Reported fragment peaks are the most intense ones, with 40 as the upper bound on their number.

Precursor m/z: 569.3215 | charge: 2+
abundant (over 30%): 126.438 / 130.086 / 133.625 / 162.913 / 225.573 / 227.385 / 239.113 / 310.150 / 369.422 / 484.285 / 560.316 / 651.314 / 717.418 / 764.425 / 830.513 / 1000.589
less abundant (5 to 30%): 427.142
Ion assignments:
1000.589	y9
239.113	b2
651.314	b6
130.086	y1-17
560.316	precursor-18^2
Peptide: HTQNVALNIK
Match probability: 90%
Runners-up: none
PTMs: none
Molecular formula: C49H84N16O15
Theoretical neutral mass: 1136.6302 Da
Mass error: -1.5 ppm
Intensity explained: 39%
Cleavages seen: 3 of 9
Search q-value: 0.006
Taxon: Streptococcus pneumoniae
Observed mass: 1136.628 Da

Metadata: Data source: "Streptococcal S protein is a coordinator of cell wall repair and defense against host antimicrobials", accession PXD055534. In terms of species, the sample is from Streptococcus pneumoniae D39. Sample conditions: strain: D39; material: cell lysate; medium: C+Y medium; time: exponential phase (OD600 0.2); extract: GFP-Trap pull-down. Digestion of the proteins employed trypsin. For these measurements the instrument was Orbitrap Exploris 480.